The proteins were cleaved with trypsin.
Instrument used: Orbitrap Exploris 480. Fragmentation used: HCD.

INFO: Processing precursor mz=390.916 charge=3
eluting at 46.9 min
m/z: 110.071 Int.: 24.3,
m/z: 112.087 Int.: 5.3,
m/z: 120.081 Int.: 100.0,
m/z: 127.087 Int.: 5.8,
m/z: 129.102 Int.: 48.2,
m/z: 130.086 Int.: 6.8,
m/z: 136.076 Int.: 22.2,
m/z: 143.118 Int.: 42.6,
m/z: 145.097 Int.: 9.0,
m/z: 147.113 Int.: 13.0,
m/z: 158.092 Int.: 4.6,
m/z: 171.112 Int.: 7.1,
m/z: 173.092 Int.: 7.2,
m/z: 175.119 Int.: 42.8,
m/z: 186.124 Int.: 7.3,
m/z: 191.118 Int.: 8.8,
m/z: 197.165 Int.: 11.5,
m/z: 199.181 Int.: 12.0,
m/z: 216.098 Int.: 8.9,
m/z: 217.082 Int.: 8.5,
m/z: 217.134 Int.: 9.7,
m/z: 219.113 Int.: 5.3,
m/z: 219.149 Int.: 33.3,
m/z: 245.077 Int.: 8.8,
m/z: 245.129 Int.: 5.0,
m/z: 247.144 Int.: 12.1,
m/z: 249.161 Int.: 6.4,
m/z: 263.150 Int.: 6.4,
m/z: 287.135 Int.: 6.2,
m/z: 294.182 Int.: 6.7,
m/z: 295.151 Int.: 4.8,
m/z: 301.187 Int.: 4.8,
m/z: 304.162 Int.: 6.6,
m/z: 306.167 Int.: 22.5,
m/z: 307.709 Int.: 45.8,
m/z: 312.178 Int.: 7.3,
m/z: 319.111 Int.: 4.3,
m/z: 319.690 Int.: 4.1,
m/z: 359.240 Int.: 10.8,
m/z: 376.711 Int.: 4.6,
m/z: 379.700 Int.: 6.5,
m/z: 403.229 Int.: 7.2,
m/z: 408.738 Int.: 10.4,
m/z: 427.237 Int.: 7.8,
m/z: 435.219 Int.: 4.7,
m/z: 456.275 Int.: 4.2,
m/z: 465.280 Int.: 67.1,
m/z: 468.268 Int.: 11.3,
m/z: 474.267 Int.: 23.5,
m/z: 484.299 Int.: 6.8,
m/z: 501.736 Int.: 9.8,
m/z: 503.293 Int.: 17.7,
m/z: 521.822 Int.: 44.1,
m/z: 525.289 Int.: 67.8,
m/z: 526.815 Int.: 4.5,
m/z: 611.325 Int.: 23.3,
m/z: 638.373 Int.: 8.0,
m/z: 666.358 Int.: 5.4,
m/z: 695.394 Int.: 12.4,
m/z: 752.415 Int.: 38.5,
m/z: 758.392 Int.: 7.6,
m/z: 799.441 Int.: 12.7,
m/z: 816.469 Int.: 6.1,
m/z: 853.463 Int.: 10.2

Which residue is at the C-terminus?
R, arginine.

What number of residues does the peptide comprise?
It has 10 residues.

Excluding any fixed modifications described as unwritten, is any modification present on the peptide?
No, none.

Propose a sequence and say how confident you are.
KIISDLGLRR
Probability: 99%

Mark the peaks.
175.119: y1 +R
307.709: y5++
816.469: y7 +SD
408.738: y7++
465.280: y8++ +I
521.822: y9++ +I
158.092: y1-NH3
484.299: y4-NH3
799.441: y7-NH3
456.275: y8-H2O++
112.087: Imm-R-NH3
Apparently also in the isolation window: VFATGGIGGVHR [z=3] - b2 247.144, y2 312.178, y4 468.268, y5 525.289, y6 638.373, y7 695.394, y8 752.415, y9 853.463